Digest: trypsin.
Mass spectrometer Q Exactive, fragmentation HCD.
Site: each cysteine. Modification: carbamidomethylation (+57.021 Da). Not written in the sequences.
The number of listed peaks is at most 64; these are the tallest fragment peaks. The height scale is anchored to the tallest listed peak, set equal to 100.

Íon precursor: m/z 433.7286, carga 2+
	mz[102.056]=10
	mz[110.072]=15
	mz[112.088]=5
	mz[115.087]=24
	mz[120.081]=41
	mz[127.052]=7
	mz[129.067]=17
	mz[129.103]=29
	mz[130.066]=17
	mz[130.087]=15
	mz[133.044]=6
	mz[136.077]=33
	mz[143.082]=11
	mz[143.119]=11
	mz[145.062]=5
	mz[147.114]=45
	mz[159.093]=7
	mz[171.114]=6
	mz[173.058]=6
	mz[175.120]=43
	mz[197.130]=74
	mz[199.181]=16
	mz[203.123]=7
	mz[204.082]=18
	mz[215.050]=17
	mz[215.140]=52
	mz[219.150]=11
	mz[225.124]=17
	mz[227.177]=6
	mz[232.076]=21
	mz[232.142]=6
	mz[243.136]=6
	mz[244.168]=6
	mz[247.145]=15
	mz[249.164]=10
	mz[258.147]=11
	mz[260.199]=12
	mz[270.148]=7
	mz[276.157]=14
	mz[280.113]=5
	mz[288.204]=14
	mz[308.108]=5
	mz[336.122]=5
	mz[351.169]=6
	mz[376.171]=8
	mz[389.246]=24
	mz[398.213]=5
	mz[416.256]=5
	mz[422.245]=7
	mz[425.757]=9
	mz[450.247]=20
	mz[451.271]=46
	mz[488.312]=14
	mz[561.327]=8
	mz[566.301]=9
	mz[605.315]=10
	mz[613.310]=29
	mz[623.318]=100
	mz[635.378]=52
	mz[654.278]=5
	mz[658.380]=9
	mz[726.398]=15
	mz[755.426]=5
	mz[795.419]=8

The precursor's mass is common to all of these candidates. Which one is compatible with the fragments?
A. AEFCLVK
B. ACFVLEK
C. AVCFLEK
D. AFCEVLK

Chosen: B (ACFVLEK).

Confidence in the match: 0.99
Matched peaks: y1 = 147.114, y2 = 276.157, y3 = 389.246, y4 = 488.312, y5 = 635.378, y6 = 795.419, y6++ = 398.213, b2 = 232.076, y1-H2O = 129.103, y1-NH3 = 130.087, y2-H2O = 258.147, a2 = 204.082, E immonium = 102.056, F immonium = 120.081, C(cam) immonium = 133.044